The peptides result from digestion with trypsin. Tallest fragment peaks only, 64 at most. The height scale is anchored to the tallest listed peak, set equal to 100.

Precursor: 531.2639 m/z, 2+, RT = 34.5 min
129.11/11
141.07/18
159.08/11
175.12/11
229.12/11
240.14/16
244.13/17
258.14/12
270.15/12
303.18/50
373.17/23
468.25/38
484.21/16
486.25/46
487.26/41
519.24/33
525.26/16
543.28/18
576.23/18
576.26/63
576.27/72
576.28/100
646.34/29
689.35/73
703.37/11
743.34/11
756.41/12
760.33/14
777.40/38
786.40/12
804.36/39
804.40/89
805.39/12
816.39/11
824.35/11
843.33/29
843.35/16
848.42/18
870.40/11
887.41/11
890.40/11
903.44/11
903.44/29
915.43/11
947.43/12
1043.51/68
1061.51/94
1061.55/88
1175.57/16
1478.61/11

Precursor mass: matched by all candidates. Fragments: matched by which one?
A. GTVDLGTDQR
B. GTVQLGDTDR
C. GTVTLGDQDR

A - GTVDLGTDQR.

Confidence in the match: near certain, 99%
Peaks accounted for: 175.12 y1+, 258.14 b3+, 303.18 y2+, 373.17 b4+, 468.25 b5-H2O+, 486.25 b5+, 519.24 y4+, 525.26 b6-H2O+, 543.28 b6+, 576.27 y5+, 689.35 y6+, 887.41 b9+, 903.44 y8+